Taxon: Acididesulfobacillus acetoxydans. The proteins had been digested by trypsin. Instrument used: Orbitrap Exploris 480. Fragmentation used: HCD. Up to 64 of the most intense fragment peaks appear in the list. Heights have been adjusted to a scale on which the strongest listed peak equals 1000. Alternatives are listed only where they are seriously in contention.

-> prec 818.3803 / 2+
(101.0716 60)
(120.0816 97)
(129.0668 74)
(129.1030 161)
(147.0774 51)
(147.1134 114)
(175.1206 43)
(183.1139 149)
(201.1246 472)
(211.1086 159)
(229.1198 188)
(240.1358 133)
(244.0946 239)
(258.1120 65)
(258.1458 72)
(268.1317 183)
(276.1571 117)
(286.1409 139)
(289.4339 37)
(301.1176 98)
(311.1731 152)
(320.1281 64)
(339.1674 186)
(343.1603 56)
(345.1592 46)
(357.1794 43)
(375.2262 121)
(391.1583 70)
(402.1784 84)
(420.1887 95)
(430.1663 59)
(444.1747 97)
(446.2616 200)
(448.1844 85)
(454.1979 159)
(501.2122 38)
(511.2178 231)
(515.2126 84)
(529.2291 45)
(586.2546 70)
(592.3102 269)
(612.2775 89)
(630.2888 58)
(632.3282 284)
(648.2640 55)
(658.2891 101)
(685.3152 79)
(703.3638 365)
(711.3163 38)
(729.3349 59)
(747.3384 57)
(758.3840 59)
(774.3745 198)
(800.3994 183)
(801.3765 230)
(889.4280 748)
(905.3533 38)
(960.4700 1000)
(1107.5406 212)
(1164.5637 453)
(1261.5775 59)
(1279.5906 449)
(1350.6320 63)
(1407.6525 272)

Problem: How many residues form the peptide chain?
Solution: Number of residues: 17.

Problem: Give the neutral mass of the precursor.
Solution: 1634.746 Da, found by subtracting 1.00728 from the m/z and multiplying the difference by 2.

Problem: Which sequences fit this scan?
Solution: EVGADGFAADAGEAVEK, 0.99

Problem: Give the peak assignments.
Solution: 147.1134 y1 +K; 276.1571 y2 +E; 375.2262 y3 +V; 446.2616 y4 +A; 632.3282 y6 +GE; 703.3638 y7 +A; 889.4280 y9 +AD; 960.4700 y10 +A; 1107.5406 y11 +F; 1164.5637 y12 +G; 1279.5906 y13 +D; 1350.6320 y14 +A; 1407.6525 y15 +G; 229.1198 b2 +EV; 286.1409 b3 +G; 357.1794 b4 +A; 529.2291 b6 +DG; 747.3384 b8 +FA; 129.1030 y1-H2O; 801.3765 y8-NH3; 1261.5775 y13-H2O; 211.1086 b2-H2O; 268.1317 b3-H2O; 339.1674 b4-H2O; 454.1979 b5-H2O; 511.2178 b6-H2O; 658.2891 b7-H2O; 729.3349 b8-H2O; 201.1246 a2; 258.1458 a3; 101.0716 int(GA-CO); 129.0668 int(GA); 244.0946 int(GAD); 258.1120 int(AAD); 301.1176 int(GADG); 320.1281 int(DGF); 120.0816 imm. F